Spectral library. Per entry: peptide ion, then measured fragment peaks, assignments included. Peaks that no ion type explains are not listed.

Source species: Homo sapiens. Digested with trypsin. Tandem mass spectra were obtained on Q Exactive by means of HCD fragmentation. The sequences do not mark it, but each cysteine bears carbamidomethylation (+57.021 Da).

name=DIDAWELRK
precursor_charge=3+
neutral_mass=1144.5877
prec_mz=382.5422
m/z  intensità  assegnazione
84.082  5  immonium K-NH3
86.097  100  immonium L/I
88.040  4  a1
129.104  9  y1-H2O
130.088  4  y1-NH3
147.115  10  y1
159.078  5  int(DA-CO)
159.094  10  immonium W
187.072  3  int(DA)
200.143  2  y3-NH3 2+
201.126  40  a2
229.123  3  b2
357.701  3  y5-NH3 2+
366.219  8  y5 2+
401.738  4  y6 2+
416.304  6  y3
459.250  10  y7 2+
545.347  12  y4
731.430  8  y5
END
Match confidence: 99%

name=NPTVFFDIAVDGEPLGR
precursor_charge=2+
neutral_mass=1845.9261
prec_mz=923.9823
m/z  intensità  assegnazione
175.121  15  y1
181.099  6  int(PT-H2O)
185.131  5  int(IA)
195.079  8  b2-NH3
199.111  7  int(PT)
201.127  8  int(TV)
211.146  5  int(PL)
212.105  30  b2
280.171  6  int(PTV-H2O)
295.144  50  b3-H2O
298.181  6  int(PTV)
313.154  14  b3
394.213  35  b4-H2O
395.202  15  b4-NH3
410.173  5  int(FFD)
412.222  12  b4
442.283  26  y4
542.265  10  b5-NH3
559.294  9  b5
628.353  38  y6
743.382  22  y7
821.387  5  b7
842.452  25  y8
913.484  44  y9
916.454  7  b8-H2O
934.476  5  b8
1026.563  32  y10
1141.604  38  y11
1288.663  53  y12
1435.713  100  y13
1534.774  22  y14
1635.818  7  y15
END
Match confidence: 99%

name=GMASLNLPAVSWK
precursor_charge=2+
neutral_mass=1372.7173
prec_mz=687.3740
m/z  intensità  assegnazione
104.054  35  immonium M
129.103  73  y1-H2O
130.088  37  y1-NH3
147.115  80  y1
161.076  61  a2
189.071  98  b2
260.109  33  b3
333.201  24  y2
420.230  70  y3
669.367  23  y6-H2O
800.461  57  y7
914.516  100  y8
1010.566  27  y9-NH3
1114.640  39  y10
END
Match confidence: 99%

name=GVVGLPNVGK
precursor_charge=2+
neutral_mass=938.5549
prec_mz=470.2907
m/z  intensità  assegnazione
70.066  23  immonium P
72.082  74  immonium V
84.082  8  immonium K-NH3
86.097  100  immonium L/I
129.104  29  a2
130.088  5  y1-NH3
147.115  12  y1
157.099  9  b2
187.110  3  y2-NH3
204.136  3  y2
211.147  5  int(LP)
212.105  3  int(PN)
214.122  4  int(NV)
311.176  3  int(PNV)
514.304  40  y5
627.386  3  y6
684.414  8  y7
783.473  4  y8
END
Match confidence: 99%